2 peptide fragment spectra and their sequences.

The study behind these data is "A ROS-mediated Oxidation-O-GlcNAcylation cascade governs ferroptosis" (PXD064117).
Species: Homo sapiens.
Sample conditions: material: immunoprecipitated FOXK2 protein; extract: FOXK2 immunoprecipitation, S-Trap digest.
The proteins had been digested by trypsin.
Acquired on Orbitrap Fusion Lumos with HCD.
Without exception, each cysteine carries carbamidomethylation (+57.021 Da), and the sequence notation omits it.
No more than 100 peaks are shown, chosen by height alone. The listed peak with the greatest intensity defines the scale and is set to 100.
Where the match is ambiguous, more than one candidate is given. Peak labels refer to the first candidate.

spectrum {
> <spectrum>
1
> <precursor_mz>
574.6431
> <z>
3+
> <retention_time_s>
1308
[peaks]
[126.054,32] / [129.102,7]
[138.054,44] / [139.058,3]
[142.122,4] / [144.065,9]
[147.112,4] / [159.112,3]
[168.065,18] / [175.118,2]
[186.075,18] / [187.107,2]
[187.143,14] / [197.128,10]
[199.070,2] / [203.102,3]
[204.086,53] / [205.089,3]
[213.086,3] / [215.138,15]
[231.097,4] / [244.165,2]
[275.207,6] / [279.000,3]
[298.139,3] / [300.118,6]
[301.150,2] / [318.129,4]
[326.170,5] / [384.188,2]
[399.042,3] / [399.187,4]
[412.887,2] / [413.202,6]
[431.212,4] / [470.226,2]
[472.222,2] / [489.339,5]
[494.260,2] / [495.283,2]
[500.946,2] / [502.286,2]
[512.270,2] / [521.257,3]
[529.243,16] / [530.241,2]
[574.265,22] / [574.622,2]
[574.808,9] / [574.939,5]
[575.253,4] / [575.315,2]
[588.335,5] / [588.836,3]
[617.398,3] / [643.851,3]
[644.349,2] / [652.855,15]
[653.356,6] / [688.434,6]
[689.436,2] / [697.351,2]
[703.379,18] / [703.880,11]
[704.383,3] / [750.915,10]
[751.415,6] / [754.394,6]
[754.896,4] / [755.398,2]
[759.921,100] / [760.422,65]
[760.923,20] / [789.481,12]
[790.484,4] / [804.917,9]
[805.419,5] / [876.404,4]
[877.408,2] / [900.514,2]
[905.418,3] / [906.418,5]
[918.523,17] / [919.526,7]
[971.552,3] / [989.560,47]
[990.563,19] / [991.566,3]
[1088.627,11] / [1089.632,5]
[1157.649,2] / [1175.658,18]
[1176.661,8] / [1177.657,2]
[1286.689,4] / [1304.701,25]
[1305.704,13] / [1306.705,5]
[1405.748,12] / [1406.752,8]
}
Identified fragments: y(1) +K = 147.11, y(2) +K = 275.21, y(4) +TI = 489.34, y(5) +Q = 617.40, y(6) +A = 688.43, y(7) +T = 789.48, y(8) +E = 918.52, y(9) +A = 989.56, y(9)(2+) = 495.28, y(10) +V = 1088.63, y(11) +S = 1175.66, y(11)(2+) = 588.34, y(12) +E = 1304.70, y(12)(2+) = 652.86, y(13) +T = 1405.75, y(13)(2+) = 703.38, b(2) +IT = 215.14, b(4) +ES = 431.21, y(1)-H2O = 129.10, y(8)-H2O = 900.51, y(9)-H2O = 971.55, y(11)-H2O = 1157.65, y(12)-H2O = 1286.69, y(12)-H2O(2+) = 643.85, b(2)-H2O = 197.13, b(3)-H2O = 326.17, b(4)-H2O = 413.20, b(5)-H2O = 512.27, a(2) = 187.14, HexNAc fragment = 138.05, HexNAc fragment = 144.07, HexNAc-2H2O = 168.07, HexNAc-H2O = 186.08, HexNAc = 204.09, Y0(2+) = 759.92, internal SV-CO = 159.11, internal SV = 187.11, internal TE-CO = 203.10, internal TE-H2O = 213.09, internal TE = 231.10, internal TES-H2O = 300.12, internal TAQ = 301.15, internal TES = 318.13, HexNAc fragment 13C = 139.06, HexNAc 13C = 205.09, y(11)(2+) 13C = 588.84, y(12)-H2O(2+) 13C = 644.35, y(12)(2+) 13C = 653.36, y(6) 13C = 689.44, y(13)(2+) 13C = 703.88, y(13)(2+) 13C2 = 704.38, Y0(2+) 13C = 760.42, Y0(2+) 13C2 = 760.92, y(7) 13C = 790.48, y(8) 13C = 919.53, y(9) 13C = 990.56, y(9) 13C2 = 991.57, y(10) 13C = 1089.63, y(11) 13C = 1176.66, y(11) 13C2 = 1177.66, y(12) 13C = 1305.70, y(12) 13C2 = 1306.71, y(13) 13C = 1406.75
Proposed sequence: ITESVAETAQTIKK, carrying O-linked sugar of composition HexNAc1 (+203.079 Da) at an undetermined site, 0.90

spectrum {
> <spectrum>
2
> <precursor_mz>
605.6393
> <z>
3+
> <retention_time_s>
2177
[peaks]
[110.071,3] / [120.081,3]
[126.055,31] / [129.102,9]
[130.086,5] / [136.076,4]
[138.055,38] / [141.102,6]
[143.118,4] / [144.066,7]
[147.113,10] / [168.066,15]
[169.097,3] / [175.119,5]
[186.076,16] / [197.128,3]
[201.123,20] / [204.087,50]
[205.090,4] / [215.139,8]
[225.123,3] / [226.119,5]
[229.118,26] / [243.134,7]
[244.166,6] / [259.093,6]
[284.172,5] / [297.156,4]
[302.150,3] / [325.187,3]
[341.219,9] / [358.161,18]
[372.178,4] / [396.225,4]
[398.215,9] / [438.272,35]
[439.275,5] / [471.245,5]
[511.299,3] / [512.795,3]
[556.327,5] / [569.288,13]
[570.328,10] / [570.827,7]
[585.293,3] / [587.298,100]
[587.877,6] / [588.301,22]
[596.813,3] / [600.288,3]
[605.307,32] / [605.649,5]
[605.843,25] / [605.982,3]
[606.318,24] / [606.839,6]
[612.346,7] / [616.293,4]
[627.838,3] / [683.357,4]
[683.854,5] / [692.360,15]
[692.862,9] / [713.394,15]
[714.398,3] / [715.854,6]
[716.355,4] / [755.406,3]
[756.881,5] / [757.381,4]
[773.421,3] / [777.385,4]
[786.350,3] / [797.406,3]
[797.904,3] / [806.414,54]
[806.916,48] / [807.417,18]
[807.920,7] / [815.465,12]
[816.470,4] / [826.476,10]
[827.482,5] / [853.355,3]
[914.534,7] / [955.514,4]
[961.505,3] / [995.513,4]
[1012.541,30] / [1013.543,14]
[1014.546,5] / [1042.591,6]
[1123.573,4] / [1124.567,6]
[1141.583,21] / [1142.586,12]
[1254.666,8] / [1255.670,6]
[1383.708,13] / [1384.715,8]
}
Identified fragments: y(1) +K = 147.11, y(2) +H = 284.17, y(3) +N = 398.22, y(4) +L = 511.30, y(5) +T = 612.35, y(6) +T = 713.39, y(7) +I = 826.48, y(8) +E = 955.51, y(9) +G = 1012.54, y(10) +E = 1141.58, y(11) +L = 1254.67, y(11)(2+) = 627.84, y(12) +E = 1383.71, y(12)(2+) = 692.36, y(13)(2+) +E = 756.88, b(2) +VE = 229.12, b(3) +E = 358.16, b(4) +L = 471.25, b(5) +E = 600.29, b(7) +GE = 786.35, y(1)-H2O = 129.10, y(1)-NH3 = 130.09, y(9)-NH3 = 995.51, y(10)-H2O = 1123.57, y(10)-NH3 = 1124.57, y(12)-H2O(2+) = 683.36, a(2) = 201.12, HexNAc fragment = 138.06, HexNAc fragment = 144.07, HexNAc-2H2O = 168.07, HexNAc-H2O = 186.08, HexNAc = 204.09, Y0(2+) = 806.41, internal IT-H2O = 197.13, internal IT = 215.14, internal EL-H2O = 225.12, internal EL = 243.13, internal EE = 259.09, internal EEL = 372.18, H immonium = 110.07, HexNAc 13C = 205.09, y(12)-H2O(2+) 13C = 683.85, y(12)(2+) 13C = 692.86, y(6) 13C = 714.40, y(13)(2+) 13C = 757.38, Y0(2+) 13C = 806.92, Y0(2+) 13C2 = 807.42, Y0(2+) 13C3 = 807.92, y(7) 13C = 827.48, y(9) 13C = 1013.54, y(9) 13C2 = 1014.55, y(10) 13C = 1142.59, y(11) 13C = 1255.67, y(12) 13C = 1384.72
Proposed sequence: VEELEGEITTLNHK + O-linked sugar of composition HexNAc1 (+203.079 Da) (site open), 0.90